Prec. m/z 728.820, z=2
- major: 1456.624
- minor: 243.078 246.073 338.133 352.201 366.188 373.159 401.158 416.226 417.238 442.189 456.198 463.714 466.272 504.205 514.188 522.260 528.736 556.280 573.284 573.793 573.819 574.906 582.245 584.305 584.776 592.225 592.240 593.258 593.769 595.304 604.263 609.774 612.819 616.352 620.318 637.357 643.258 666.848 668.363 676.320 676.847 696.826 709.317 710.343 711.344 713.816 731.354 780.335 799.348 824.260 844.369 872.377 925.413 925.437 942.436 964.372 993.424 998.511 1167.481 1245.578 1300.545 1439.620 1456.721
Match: GVDEMSQDEYRK, probability 0.90
Modifications: none
Monoisotopic mass: 1455.6300 Da
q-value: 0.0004
Order taken from the database: G1-V2, S6-Q7, Y10-K12
What each peak is: 401.158 [b4]; 466.272 [y3]; 514.188 [b5-H2O]; 528.736 [y8++]; 593.258 [y9++]; 595.304 [y4]; 710.343 [y5]; 925.437 [y7]; 1167.481 [y9-H2O]; 1300.545 [y10]; 1456.624 [p]

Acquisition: Digestion protease: trypsin.